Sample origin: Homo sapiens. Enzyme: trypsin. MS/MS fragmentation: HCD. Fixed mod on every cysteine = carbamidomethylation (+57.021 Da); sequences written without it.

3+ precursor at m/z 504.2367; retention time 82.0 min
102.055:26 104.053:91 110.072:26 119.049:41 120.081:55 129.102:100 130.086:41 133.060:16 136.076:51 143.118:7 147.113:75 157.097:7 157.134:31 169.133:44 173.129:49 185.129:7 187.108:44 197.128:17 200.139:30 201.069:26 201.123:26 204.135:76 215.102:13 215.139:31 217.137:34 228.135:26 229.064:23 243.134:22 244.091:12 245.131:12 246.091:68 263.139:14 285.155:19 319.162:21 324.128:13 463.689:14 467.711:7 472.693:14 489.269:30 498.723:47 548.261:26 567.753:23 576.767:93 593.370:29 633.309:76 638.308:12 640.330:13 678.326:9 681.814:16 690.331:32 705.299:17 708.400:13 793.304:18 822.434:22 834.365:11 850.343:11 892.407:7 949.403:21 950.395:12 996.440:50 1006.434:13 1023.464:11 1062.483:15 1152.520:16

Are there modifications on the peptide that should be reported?
Yes, the peptide carries deamidation on N12.

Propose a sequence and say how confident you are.
MNLGVGAYRDDN(+0.98)GK
Probability: 99%

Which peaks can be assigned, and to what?
104.053  imm. M
129.102  y1-H2O
130.086  y1-NH3
136.076  imm. Y
147.113  y1
157.097  int GV
187.108  y2-NH3
200.139  int NL-CO
204.135  y2
228.135  int NL
229.064  b2-NH3
246.091  b2
285.155  int NLG
319.162  y3
498.723  y9 2+
548.261  y10 2+
576.767  y11 2+
633.309  y12 2+
681.814  y13-NH3 2+
690.331  y13 2+
996.440  y9
1152.520  y11

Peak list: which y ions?
y1, y2, y3, y9, y10, y11, y12 and y13.

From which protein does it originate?
Aspartate aminotransferase, mitochondrial (GOT2, P00505), residues 60 to 73.

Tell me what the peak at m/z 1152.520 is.
The identity of the m/z 1152.520 peak is y11: the last 11 residues (GVGAYRDDNGK), charge 1+.

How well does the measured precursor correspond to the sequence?
The mass error is +0.1 ppm, as the calculated m/z is 504.2367.